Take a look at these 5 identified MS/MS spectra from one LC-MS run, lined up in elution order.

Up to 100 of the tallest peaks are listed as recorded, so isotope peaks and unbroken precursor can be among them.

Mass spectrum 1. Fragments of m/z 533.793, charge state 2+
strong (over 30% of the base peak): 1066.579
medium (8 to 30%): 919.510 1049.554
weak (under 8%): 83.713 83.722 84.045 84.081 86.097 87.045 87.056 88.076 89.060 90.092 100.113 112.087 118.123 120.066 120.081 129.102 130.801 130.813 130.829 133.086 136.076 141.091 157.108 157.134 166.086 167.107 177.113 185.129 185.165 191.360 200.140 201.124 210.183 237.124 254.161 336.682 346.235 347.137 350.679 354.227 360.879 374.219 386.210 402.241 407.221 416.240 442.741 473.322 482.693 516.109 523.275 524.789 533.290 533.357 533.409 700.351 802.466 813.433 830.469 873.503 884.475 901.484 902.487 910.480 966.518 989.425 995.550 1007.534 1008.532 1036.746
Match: RPSRGYLAF (confidence 90%)
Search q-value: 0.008; Observed mass: 1065.571 Da; Order taken from the database: S3-L7
Fragment matches: 86.097 = immonium L/I; 112.087 = immonium R-NH3; 120.081 = immonium F; 136.076 = immonium Y; 166.086 = y1; 237.124 = y2; 254.161 = b2; 350.679 = b6-NH3^2+; 407.221 = y7^2+; 442.741 = b8-NH3^2+; 524.789 = precursor-H2O^2+; 700.351 = b6-NH3; 802.466 = a7; 813.433 = y7; 830.469 = b7; 873.503 = a8; 884.475 = b8-NH3; 901.484 = b8; 902.487 = b8 M+1; 910.480 = y8; 1066.579 = precursor

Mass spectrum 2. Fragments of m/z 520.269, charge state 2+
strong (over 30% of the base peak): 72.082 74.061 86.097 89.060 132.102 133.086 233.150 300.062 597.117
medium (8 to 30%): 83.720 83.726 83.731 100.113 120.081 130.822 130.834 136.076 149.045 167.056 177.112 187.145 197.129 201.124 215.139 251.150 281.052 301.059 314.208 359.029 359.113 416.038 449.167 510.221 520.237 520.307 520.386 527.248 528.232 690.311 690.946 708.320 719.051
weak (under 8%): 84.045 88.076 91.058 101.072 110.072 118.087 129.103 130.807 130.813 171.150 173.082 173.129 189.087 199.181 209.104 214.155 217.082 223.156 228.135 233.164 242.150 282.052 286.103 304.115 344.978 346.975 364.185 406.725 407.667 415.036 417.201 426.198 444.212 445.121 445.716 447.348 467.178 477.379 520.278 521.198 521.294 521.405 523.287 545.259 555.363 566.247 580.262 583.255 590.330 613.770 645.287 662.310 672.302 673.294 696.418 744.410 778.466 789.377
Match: QLSDTYVTL (confidence 99%)
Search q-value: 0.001; Observed mass: 1038.523 Da; Order taken from the database: Q1-L2, S3-D4
Fragment matches: 72.082 = immonium V; 74.061 = immonium T; 84.045 = immonium Q-NH3; 86.097 = immonium L/I; 101.072 = a1; 132.102 = y1; 136.076 = immonium Y; 214.155 = a2; 215.139 = y2-H2O; 233.150 = y2; 242.150 = b2; 286.103 = internal-SDT-H2O; 304.115 = internal-SDT; 314.208 = y3-H2O; 364.185 = internal-TYV; 417.201 = internal-LSDT; 426.198 = b4-H2O; 444.212 = b4; 467.178 = internal-SDTY; 527.248 = b5-H2O; 528.232 = b5-NH3; 545.259 = b5; 690.311 = b6-H2O; 708.320 = b6; 789.377 = b7-H2O

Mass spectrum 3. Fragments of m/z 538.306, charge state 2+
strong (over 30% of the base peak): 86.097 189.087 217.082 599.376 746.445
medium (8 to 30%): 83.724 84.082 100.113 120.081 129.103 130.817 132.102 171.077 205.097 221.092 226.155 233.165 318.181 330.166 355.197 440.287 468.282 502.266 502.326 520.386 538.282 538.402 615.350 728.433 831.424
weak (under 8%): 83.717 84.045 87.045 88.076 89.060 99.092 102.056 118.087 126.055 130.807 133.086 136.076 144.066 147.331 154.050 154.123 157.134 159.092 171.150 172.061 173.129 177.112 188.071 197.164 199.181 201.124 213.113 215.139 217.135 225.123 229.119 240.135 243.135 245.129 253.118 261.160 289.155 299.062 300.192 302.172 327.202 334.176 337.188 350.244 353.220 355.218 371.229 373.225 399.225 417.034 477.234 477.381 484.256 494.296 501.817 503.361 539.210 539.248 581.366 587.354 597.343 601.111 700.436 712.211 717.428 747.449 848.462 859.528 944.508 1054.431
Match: SEIFPKEIL (confidence 99%)
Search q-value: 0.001; Observed mass: 1074.597 Da; Order taken from the database: S1-E2, K6-E7
Fragment matches: 84.045 = immonium E-H2O; 84.082 = immonium K-NH3; 86.097 = immonium L/I; 102.056 = immonium E; 120.081 = immonium F; 132.102 = y1; 189.087 = a2; 215.139 = internal-EI-CO; 217.082 = b2; 217.135 = internal-FP-CO; 225.123 = internal-EI-H2O; 226.155 = internal-PK; 233.165 = internal-IF-CO; 243.135 = internal-EI; 245.129 = internal-FP; 261.160 = internal-IF; 300.192 = y5^2+; 302.172 = a3; 330.166 = b3; 337.188 = internal-PKE-H2O; 353.220 = internal-KEI-H2O; 355.197 = internal-PKE; 371.229 = internal-KEI; 373.225 = internal-FPK; 468.282 = internal-PKEI; 477.234 = b4; 502.266 = internal-FPKE; 502.326 = y4; 581.366 = y5-H2O; 599.376 = y5; 728.433 = y6-H2O; 746.445 = y6; 747.449 = y6 M+1; 831.424 = b7; 859.528 = y7; 944.508 = b8

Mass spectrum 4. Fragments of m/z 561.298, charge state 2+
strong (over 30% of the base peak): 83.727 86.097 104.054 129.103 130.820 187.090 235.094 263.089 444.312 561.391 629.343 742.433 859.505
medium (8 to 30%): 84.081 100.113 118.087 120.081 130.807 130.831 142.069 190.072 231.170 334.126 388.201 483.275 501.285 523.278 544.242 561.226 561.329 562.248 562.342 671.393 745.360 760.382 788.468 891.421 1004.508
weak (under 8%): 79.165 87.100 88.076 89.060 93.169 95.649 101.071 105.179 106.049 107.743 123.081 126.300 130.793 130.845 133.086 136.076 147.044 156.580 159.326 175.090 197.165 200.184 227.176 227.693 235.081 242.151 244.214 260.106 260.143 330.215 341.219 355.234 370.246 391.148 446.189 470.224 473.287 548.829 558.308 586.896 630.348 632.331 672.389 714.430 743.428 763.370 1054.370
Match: MMAGMKIQLV (confidence 99%)
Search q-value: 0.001; Observed mass: 1120.581 Da; Order taken from the database: M5-I7
Fragment matches: 84.081 = immonium K-NH3; 86.097 = immonium L/I; 87.100 = immonium L/I M+1; 101.071 = immonium Q; 104.054 = immonium M; 118.087 = y1; 231.170 = y2; 235.094 = a2; 260.106 = internal-MAG; 263.089 = b2; 334.126 = b3; 341.219 = y3-H2O; 355.234 = internal-IQL; 370.246 = internal-KIQ; 388.201 = internal-AGMK; 391.148 = b4; 501.285 = internal-MKIQ; 714.430 = y6-NH3; 745.360 = b7-H2O; 763.370 = b7; 788.468 = y7; 859.505 = y8; 891.421 = b8; 1004.508 = b9

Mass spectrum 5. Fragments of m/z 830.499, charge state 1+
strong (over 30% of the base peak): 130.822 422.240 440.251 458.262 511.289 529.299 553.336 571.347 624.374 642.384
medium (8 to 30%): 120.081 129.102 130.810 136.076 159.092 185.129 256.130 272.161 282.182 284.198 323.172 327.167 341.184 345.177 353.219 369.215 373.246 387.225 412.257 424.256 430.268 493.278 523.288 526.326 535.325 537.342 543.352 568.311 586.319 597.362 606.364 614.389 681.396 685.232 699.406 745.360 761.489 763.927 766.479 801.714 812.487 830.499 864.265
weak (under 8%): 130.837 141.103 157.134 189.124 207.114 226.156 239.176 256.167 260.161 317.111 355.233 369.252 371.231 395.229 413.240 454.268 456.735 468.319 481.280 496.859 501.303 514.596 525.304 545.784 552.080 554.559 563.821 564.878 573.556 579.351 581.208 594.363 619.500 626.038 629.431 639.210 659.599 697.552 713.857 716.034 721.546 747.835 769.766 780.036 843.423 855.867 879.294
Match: ALSSVLAGL (confidence 85%); or STVGLAGLL (confidence 10%)
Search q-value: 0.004; Observed mass: 829.492 Da; Order taken from the database: A1-L2, S4-V5
Fragment matches (best match): 157.134 = a2; 185.129 = b2; 189.124 = y2; 260.161 = y3; 272.161 = b3; 284.198 = internal-VLA; 341.184 = b4-H2O; 355.233 = y4-H2O; 371.231 = internal-SVLA; 373.246 = y4; 387.225 = internal-LSSV; 430.268 = a5; 440.251 = b5-H2O; 458.262 = b5; 543.352 = a6; 553.336 = b6-H2O; 571.347 = b6; 614.389 = a7; 624.374 = b7-H2O; 642.384 = b7; 681.396 = b8-H2O; 699.406 = b8; 812.487 = precursor-H2O; 830.499 = precursor

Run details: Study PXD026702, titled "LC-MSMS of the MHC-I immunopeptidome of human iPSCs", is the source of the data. This sample is of Homo sapiens origin. Cell pellets lysed in detergent buffer, MHC-I complexes immunoprecipitated with W6/32 beads, acid-eluted, peptides desalted on C18 stage tips; nanoLC C18 (56 or 106 min gradient) on Q Exactive HF, positive mode, top-20 DDA. The sample: strain: hiPSC22; material: cells; treatment: untreated; extract: MHC class I immunoprecipitation (W6/32). A protease was not used on the sample before the peptides were measured. Measured on Q Exactive HF.